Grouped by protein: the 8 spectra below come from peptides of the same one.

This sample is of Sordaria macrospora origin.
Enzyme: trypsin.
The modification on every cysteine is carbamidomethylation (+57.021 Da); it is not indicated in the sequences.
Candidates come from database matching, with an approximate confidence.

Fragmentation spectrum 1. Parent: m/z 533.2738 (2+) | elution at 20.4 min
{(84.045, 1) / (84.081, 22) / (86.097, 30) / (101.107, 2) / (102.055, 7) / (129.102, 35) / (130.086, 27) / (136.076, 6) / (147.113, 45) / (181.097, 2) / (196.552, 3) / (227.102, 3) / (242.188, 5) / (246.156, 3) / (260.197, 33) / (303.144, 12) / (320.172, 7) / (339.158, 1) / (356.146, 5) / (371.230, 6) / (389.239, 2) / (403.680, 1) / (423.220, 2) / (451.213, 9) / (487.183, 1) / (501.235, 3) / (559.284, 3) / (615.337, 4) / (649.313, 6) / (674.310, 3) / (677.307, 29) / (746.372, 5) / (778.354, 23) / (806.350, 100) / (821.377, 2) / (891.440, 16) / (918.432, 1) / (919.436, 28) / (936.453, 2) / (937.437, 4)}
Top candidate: YRMPEELK
Est. probability: 99%
Fragment assignments: b6 (806.350), y1 (147.113), y1-H2O (129.102), y2 (260.197), immonium L/I (86.097), b5 (677.307), b7 (919.436), y1-NH3 (130.086), a6 (778.354), immonium K-NH3 (84.081), a7 (891.440), b2-NH3 (303.144), b3 (451.213), b2 (320.172), immonium E (102.055), immonium Y (136.076), a5 (649.313), y3-H2O (371.230), y6 (746.372), y2-H2O (242.188), int(PEE) (356.146), y5 (615.337), int(PE) (227.102), y3 (389.239), immonium K (101.107), a3 (423.220), immonium E-H2O (84.045), b5^2 (339.158), int(MPEE) (487.183), b6^2 (403.680)

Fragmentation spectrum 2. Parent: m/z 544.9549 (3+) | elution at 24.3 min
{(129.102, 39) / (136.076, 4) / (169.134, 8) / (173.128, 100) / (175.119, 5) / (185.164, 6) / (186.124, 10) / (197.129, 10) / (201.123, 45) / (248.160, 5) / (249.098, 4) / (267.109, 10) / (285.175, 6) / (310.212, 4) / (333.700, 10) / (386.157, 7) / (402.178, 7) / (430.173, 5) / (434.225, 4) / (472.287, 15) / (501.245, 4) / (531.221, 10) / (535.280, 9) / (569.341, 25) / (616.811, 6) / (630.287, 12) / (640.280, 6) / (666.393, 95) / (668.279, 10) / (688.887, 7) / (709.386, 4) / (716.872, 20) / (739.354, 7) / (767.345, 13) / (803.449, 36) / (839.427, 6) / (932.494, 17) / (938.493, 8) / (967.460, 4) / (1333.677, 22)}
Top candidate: SLVTYHEHPPPLSR
Est. probability: 99%
Fragment assignments: a2 (173.128), y6 (666.393), b2 (201.123), y7 (803.449), y5 (569.341), y12^2 (716.872), y8 (932.494), y4 (472.287), int(TYHE) (531.221), y6^2 (333.700), int(HE) (267.109), y9^2 (535.280), int(TYH) (402.178), y5^2 (285.175), y10^2 (616.811), int(YHE) (430.173), y1 (175.119), int(VTYH) (501.245), b8 (967.460), int(HE-H2O) (249.098), immonium Y (136.076)

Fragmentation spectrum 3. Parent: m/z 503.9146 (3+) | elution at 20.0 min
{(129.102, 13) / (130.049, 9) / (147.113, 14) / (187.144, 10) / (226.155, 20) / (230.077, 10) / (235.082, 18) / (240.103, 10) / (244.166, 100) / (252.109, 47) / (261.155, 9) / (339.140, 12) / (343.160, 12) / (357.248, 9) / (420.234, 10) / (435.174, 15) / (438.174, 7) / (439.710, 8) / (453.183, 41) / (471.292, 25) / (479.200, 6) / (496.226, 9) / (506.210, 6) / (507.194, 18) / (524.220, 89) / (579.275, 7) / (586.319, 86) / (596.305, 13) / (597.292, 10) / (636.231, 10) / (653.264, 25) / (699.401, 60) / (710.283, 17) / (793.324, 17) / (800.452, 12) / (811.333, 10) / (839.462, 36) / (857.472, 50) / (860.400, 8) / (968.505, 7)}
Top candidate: NHSNAEGTLDNLPK
Est. probability: 99%
Fragment assignments: y2 (244.166), b5 (524.220), y5 (586.319), y6 (699.401), y8 (857.472), b2 (252.109), b4 (453.183), y8-H2O (839.462), b6 (653.264), y4 (471.292), y2-H2O (226.155), b2-NH3 (235.082), b5-NH3 (507.194), b8-H2O (793.324), b7 (710.283), b4-H2O (435.174), y1 (147.113), y1-H2O (129.102), int(LDN) (343.160), y7 (800.452), b3 (339.140), b8 (811.333), y8-H2O^2 (420.234), b6-NH3 (636.231), int(DN) (230.077), a5 (496.226), y3 (357.248), y9-H2O (968.505), b5-H2O (506.210)

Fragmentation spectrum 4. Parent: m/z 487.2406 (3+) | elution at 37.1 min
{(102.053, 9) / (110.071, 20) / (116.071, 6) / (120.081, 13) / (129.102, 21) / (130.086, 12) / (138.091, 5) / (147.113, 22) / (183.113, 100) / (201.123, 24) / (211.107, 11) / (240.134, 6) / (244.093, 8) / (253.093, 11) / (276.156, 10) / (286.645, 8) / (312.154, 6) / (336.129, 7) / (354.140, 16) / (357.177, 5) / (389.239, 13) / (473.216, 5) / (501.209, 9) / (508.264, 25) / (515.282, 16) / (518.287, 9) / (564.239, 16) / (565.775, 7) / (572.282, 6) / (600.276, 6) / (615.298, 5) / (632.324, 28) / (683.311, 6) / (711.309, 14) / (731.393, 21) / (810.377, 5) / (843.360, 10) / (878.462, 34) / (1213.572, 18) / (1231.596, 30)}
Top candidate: EVTDHFVNELEK
Est. probability: 99%
Fragment assignments: y7 (878.462), y10 (1231.596), y5 (632.324), y8^2 (508.264), a2 (201.123), y1 (147.113), y6 (731.393), y1-H2O (129.102), immonium H (110.071), int(TDH) (354.140), b5-H2O (564.239), b6-H2O (711.309), y3 (389.239), immonium F (120.081), y1-NH3 (130.086), int(DH) (253.093), b2-H2O (211.107), y2 (276.156), a1 (102.053), int(TDHF) (501.209), int(NE) (244.093), y9^2 (565.775), int(TDH-H2O) (336.129), b3-H2O (312.154), b7-H2O (810.377), y5-NH3 (615.298), int(NEL) (357.177)

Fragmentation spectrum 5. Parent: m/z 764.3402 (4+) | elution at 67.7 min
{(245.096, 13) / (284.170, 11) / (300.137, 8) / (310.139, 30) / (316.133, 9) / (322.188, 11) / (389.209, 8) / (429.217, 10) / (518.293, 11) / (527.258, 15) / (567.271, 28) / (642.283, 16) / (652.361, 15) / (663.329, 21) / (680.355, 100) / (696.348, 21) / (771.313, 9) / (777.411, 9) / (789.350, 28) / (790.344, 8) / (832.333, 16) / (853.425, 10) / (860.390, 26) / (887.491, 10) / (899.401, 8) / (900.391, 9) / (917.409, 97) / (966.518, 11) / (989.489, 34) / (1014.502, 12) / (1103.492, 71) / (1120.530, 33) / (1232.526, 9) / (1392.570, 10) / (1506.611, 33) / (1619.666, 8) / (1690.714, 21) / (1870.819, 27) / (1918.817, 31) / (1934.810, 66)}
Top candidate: LAHMNLPPDMPM(ox)AINCEWGAFDNEHK
Est. probability: 95%
Alternative assignments: LAHMNLPPDM(ox)PMAINCEWGAFDNEHK 5%
The fragments leave the site open.
Fragment assignments under the best match: b6 (680.355), y8 (917.409), y9 (1103.492), y16 (1934.810), b9 (989.489), y12 (1506.611), b10 (1120.530), int(PPD) (310.139), b5 (567.271), y6 (789.350), y16-CH4SO (1870.819), y7 (860.390), b6-NH3 (663.329), y14 (1690.714), y5 (642.283), y4 (527.258), a6 (652.361), int(PM(ox)) (245.096), y2 (284.170), b3 (322.188), b8-NH3^2 (429.217), y11 (1392.570), y10 (1232.526), int(PM(ox)A) (316.133), b7 (777.411), y8-NH3 (900.391), y8-H2O (899.401), b7^2 (389.209), y13 (1619.666)

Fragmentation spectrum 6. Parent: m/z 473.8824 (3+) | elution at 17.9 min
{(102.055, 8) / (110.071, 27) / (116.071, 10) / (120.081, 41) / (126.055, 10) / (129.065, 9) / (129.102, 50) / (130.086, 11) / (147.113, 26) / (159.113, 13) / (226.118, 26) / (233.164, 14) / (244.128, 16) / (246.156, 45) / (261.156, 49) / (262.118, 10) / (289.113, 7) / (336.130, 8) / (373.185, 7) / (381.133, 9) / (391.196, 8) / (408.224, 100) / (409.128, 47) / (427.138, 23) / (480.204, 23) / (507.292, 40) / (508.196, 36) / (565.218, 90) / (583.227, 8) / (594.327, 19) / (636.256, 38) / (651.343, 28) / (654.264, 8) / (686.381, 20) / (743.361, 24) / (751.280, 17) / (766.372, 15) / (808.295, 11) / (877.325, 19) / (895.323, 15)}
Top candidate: ECHVGADGSVFNK
Est. probability: 99%
Fragment assignments: y3 (408.224), b5-H2O (565.218), y1-H2O (129.102), y2 (261.156), b3-H2O (409.128), immonium F (120.081), y4 (507.292), b6-H2O (636.256), b4-H2O (508.196), y6 (651.343), immonium H (110.071), y1 (147.113), b3 (427.138), y5 (594.327), b7-H2O (751.280), y2-NH3 (244.128), y7 (766.372), y1-NH3 (130.086), int(FN) (262.118), int(GA) (129.065), y3-NH3 (391.196), b6 (654.264), a1 (102.055), b5 (583.227)

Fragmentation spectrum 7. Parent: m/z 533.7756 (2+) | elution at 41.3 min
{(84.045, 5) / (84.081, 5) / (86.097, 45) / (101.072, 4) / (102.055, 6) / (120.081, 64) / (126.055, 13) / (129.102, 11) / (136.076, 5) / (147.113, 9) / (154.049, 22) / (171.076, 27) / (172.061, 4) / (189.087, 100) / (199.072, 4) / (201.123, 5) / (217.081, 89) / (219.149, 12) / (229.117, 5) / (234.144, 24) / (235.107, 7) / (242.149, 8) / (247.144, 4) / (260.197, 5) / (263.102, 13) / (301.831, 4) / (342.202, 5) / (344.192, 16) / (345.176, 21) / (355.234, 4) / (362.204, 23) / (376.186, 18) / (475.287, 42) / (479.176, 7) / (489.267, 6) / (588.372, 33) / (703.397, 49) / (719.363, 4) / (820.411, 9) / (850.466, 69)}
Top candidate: SEFDIIQSK
Est. probability: 99%
Fragment assignments: a2 (189.087), b2 (217.081), y7 (850.466), immonium F (120.081), y6 (703.397), immonium L/I (86.097), y4 (475.287), y5 (588.372), y2 (234.144), y3 (362.204), y3-NH3 (345.176), int(FDI) (376.186), y3-H2O (344.192), int(FD) (263.102), y1-H2O (129.102), y1 (147.113), int(IQ) (242.149), int(FD-CO) (235.107), b4 (479.176), immonium E (102.055), int(FDII) (489.267), int(DI-CO) (201.123), int(DI) (229.117), immonium E-H2O (84.045), int(DII) (342.202), immonium K-NH3 (84.081), immonium Q (101.072), int(IIQ) (355.234), b2-H2O (199.072)

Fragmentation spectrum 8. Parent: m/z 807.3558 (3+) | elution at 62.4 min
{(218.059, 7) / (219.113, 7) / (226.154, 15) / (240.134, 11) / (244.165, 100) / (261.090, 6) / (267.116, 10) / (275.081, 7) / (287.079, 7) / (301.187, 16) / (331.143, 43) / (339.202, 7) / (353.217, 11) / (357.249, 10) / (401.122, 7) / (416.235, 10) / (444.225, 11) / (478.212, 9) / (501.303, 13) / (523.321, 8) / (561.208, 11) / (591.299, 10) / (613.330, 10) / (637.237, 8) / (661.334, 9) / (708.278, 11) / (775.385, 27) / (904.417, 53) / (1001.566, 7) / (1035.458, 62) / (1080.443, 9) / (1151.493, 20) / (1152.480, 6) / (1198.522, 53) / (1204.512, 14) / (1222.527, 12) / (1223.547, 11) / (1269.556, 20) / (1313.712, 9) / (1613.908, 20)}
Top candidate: IGCIFGTGCNAAYMENCGSIPK
Est. probability: 99%
Fragment assignments: y2 (244.165), y9 (1035.458), y8 (904.417), y10 (1198.522), b3 (331.143), y11 (1269.556), b11 (1151.493), y2-H2O (226.154), b12-H2O (1204.512), y5 (501.303), b12 (1222.527), b4 (444.225), b5 (591.299), y3 (357.249), a4 (416.235), int(GCIF) (478.212), y6 (661.334), int(GC) (218.059), int(CN) (275.081), int(ME) (261.090)

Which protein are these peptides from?
Phosphotransferase (SMACR_05818, A0A8S8ZJH6).

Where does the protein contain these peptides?
SLVTYHEHPPPLSR (11-24), NHSNAEGTLDNLPK (38-51), EVTDHFVNELEK (73-84), SEFDIIQSK (134-142), YRMPEELK (143-150), IGCIFGTGCNAAYMENCGSIPK (259-280), LAHMNLPPDMPMAINCEWGAFDNEHK (281-306), ECHVGADGSVFNK (441-453).

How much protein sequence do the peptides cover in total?
covered=118; length=529 residues; coverage=22%